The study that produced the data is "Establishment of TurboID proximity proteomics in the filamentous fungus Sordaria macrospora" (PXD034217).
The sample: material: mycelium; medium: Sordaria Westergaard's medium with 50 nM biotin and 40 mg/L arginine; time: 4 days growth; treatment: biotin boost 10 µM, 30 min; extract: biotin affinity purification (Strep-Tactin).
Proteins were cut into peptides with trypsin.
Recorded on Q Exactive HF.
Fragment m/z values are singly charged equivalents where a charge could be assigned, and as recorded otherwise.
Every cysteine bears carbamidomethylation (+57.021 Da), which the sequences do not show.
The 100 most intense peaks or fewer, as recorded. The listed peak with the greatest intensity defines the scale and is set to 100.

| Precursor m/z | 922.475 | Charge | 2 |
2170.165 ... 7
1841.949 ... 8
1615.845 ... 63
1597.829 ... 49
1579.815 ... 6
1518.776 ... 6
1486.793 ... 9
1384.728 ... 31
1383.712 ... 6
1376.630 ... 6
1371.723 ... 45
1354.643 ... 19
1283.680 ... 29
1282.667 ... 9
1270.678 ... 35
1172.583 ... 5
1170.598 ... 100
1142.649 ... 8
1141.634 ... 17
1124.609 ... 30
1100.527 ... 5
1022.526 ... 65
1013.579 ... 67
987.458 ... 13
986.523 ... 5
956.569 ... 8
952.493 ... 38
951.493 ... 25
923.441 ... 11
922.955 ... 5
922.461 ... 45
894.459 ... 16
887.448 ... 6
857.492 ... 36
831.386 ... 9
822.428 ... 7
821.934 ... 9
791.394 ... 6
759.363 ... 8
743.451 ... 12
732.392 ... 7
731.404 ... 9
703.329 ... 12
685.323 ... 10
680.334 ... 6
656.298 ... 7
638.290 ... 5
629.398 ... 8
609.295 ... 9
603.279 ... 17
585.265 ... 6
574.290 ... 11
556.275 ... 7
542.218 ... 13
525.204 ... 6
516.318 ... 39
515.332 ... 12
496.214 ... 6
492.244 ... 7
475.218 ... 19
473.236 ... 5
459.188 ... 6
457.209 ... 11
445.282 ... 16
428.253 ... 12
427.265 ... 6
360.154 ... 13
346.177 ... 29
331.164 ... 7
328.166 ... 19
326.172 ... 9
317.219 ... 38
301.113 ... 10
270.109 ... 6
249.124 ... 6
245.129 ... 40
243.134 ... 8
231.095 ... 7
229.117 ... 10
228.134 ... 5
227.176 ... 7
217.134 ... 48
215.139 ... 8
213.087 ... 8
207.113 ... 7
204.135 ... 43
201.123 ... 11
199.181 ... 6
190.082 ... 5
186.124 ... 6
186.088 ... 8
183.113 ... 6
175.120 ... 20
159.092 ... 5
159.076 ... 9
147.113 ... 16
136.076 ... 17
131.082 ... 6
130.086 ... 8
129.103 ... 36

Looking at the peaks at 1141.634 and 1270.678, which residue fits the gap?
Difference 129.044, in line with glutamate (E) (residue mass 129.043).

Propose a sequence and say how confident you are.
LDPFTEQGVNNLAQLGK
Estimated confidence: firm

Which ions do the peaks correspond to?
129.103 = y1-H2O; 130.086 = y1-NH3; 147.113 = y1; 186.124 = y2-H2O; 201.123 = a2; 204.135 = y2; 229.117 = b2; 317.219 = y3; 326.172 = b3; 328.166 = int. PFT-H2O; 346.177 = int. PFT; 360.154 = int. DPF; 427.265 = y4-H2O; 428.253 = y4-NH3; 445.282 = y4; 473.236 = b4; 475.218 = int. PFTE; 516.318 = y5; 556.275 = b5-H2O; 574.290 = b5; 603.279 = int. PFTEQ; 629.398 = y6; 685.323 = b6-H2O; 703.329 = b6; 743.451 = y7; 831.386 = b7; 857.492 = y8; 956.569 = y9; 1013.579 = y10; 1124.609 = y11-NH3; 1141.634 = y11; 1270.678 = y12; 1371.723 = y13; 1518.776 = y14; 1597.829 = y15-H2O; 1615.845 = y15